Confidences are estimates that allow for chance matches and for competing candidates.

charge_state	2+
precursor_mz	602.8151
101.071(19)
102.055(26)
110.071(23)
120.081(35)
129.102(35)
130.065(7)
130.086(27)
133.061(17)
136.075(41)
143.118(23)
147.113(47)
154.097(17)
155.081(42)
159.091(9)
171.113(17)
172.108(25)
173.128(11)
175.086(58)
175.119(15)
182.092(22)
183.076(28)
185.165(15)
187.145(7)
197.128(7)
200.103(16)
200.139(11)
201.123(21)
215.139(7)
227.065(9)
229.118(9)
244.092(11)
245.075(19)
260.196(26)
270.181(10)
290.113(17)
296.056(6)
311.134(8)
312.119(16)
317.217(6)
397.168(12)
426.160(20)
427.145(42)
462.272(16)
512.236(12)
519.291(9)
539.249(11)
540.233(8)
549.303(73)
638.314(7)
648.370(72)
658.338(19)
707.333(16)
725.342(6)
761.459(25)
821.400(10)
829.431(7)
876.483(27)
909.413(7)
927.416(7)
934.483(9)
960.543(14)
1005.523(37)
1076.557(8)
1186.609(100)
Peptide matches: {"QAEDIVSW[Oxidation]LK": "good, 90%"}
Mods: oxidation on W8; Calculated mass: 1203.6136 Da; Intensity explained: 55%; Protein's organism: Danio rerio; Neutral mass: 1203.616 Da; Order not shown by the fragments: none
Fragment annotation: 549.303 is y4; 648.370 is y5; 147.113 is y1; 427.145 is b4-17; 1005.523 is y8; 129.102 is y1-18; 183.076 is b2-17; 130.086 is y1-17; 876.483 is y7; 102.055 is E immonium; 260.196 is y2; 761.459 is y6; 172.108 is a2; 182.092 is b2-18; 201.123 is int. DI-28; 426.160 is b4-18; 101.071 is a1; 245.075 is int. ED; 290.113 is int. SW[Oxidation]; 200.103 is b2; 312.119 is b3-17; 462.272 is y3; 539.249 is b5-18; 227.065 is int. ED-18; 229.118 is int. DI; 159.091 is W immonium; 1076.557 is y9; 540.233 is b5-17; 311.134 is b3-18; 638.314 is b6-18; 927.416 is b8-18; 725.342 is b7-18

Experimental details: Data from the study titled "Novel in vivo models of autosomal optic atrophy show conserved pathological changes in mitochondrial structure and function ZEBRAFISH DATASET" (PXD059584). Taxon: Danio rerio. Conditions of this sample: material: larval heads. The digest was prepared with trypsin. Run on Q Exactive. The software merged each recognised isotope cluster into one peak at charge 1.